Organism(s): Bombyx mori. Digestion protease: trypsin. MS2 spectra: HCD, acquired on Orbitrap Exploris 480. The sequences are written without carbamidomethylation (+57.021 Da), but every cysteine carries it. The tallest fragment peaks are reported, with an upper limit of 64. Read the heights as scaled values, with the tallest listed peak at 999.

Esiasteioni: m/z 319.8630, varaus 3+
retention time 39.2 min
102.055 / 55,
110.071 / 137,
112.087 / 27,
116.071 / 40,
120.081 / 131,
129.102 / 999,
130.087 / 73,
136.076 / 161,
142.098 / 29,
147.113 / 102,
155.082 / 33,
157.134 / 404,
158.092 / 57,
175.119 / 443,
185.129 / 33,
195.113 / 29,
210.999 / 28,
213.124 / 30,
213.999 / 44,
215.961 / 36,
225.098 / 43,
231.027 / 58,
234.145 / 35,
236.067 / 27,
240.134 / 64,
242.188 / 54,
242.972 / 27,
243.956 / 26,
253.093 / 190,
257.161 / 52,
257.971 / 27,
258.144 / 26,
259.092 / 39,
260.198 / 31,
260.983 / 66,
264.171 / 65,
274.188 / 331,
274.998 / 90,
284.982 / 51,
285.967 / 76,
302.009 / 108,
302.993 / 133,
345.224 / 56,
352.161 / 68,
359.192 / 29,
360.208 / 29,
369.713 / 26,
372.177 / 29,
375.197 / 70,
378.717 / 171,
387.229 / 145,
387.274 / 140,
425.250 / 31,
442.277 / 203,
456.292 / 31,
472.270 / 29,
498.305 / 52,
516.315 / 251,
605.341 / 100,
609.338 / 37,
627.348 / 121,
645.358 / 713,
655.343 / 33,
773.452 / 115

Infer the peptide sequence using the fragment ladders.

A neutral mass of 956.567 Da follows from the precursor at m/z 319.8630 with charge 3+.

Reading from the C-terminal end, the y series starts at water plus a proton (19.018):
y1 175.119: +156.101 = R
y2 274.188: +99.069 = V
y3 387.274: +113.086 = L/I
y4 516.315: +129.041 = E
y5 645.358: +129.043 = E
y6 773.452: +128.094 = K
Delta (MH+ - last y): 184.12 = possibly A + L/I (order not shown)

That gives (184.12 Da)KEELVR; these steps do not settle the rest. L is written for L/I.

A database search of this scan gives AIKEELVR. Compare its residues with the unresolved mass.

AI accounts for the 184.12 gap (calc. 184.121).
Calculated mass 956.565 Da; observed 956.567 Da.

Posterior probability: 0.99
Fragment ions:
645.358,y5
175.119,y1
157.134,a2
274.188,y2
516.315,y4
378.717,y6-NH3++
387.229,y6++
387.274,y3
627.348,y5-H2O
773.452,y6
240.134,internal KE-H2O
158.092,y1-NH3
102.055,imm. E
242.188,internal IK
498.305,y4-H2O
257.161,y2-NH3
259.092,internal EE
185.129,b2
213.124,b4-NH3++
372.177,internal EEL
112.087,imm. R-NH3
258.144,internal KE